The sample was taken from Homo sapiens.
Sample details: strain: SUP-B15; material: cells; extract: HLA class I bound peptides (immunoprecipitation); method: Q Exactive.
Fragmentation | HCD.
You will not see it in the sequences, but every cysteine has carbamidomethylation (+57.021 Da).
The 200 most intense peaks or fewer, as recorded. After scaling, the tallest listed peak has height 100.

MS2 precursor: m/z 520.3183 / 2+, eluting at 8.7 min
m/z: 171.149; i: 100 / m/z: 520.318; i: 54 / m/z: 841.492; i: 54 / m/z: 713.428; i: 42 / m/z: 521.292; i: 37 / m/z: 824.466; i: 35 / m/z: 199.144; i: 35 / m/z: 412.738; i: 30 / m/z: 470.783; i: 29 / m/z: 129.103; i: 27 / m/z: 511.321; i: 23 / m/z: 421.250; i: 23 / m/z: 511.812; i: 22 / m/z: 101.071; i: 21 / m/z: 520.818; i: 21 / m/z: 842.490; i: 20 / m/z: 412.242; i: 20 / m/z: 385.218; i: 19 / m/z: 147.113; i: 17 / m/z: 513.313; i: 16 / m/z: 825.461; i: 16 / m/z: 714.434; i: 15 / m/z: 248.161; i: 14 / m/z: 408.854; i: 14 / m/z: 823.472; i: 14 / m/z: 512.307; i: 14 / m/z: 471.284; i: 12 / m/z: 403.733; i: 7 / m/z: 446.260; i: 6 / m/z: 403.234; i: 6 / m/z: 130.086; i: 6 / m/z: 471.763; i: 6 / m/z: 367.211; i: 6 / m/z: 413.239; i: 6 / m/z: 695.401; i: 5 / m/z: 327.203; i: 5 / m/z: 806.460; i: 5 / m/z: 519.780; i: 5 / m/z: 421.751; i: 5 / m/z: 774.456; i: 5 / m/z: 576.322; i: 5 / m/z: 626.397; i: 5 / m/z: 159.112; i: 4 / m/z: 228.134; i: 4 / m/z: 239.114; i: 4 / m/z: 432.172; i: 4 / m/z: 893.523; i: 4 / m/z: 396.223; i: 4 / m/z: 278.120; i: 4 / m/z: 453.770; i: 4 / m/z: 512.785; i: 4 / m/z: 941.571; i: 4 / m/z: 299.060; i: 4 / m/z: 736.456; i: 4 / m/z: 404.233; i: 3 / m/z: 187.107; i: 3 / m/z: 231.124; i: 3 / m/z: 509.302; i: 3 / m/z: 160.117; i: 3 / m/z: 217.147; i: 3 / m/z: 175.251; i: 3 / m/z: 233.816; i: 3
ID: VVQSIKHTK [0.99]
PTMs: none
Theoretical neutral mass: 1038.6186 Da
Precursor error: +3.3 ppm
Explained intensity: 78%
Cleavages seen: 8 of 8
Protein's organism: Homo sapiens
Stretches of unproven order: none
Annotation:
| m/z | ion |
|---|---|
| 101.071 | imm. Q |
| 129.103 | y1-18 |
| 130.086 | y1-17 |
| 147.113 | y1 |
| 171.149 | a2 |
| 199.144 | b2 |
| 228.134 | int VQ |
| 239.114 | int HT |
| 248.161 | y2 |
| 327.203 | b3 |
| 367.211 | y3-18 |
| 385.218 | y3 |
| 396.223 | b4-18 |
| 412.242 | y7-18^2 |
| 412.738 | y7-17^2 |
| 413.239 | y7-17^2 13C |
| 421.250 | y7^2 |
| 421.751 | y7^2 13C |
| 470.783 | y8^2 |
| 471.284 | y8^2 13C |
| 509.302 | b5-18 |
| 511.812 | precursor-17^2 |
| 513.313 | y4 |
| 520.318 | precursor^2 |
| 520.818 | precursor^2 13C |
| 626.397 | y5 |
| 713.428 | y6 |
| 714.434 | y6 13C |
| 774.456 | b7-18 |
| 823.472 | y7-18 |
| 824.466 | y7-17 |
| 841.492 | y7 |
| 842.490 | y7 13C |
| 893.523 | b8 |